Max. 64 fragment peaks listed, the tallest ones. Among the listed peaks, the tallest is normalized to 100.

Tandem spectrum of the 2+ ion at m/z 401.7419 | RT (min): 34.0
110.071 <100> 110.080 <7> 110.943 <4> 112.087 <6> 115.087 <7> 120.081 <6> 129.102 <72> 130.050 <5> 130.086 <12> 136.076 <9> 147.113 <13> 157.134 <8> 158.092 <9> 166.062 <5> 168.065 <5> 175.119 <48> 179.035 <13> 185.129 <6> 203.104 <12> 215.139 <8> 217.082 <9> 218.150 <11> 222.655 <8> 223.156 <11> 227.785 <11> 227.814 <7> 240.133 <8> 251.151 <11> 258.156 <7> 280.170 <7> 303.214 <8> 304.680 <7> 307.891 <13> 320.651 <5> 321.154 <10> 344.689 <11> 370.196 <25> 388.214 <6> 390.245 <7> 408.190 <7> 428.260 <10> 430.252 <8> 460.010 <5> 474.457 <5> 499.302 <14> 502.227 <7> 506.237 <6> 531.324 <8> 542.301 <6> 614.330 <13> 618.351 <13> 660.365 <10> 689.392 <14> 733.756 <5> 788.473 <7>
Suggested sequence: LAEVSRK 0.90
PTMs: none; Bond coverage: 5 of 6
Peak annotations:
112.09,R-NH3 immonium
129.10,y1-H2O+
130.09,y1-NH3+
147.11,y1+
157.13,a2+
185.13,b2+
303.21,y2+
390.25,y3+
618.35,y5+
689.39,y6+

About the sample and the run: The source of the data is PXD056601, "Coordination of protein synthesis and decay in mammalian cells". The analysed material came from Mus musculus. Digestion of the proteins employed trypsin. Instrument: Orbitrap Exploris 480; fragmentation: HCD.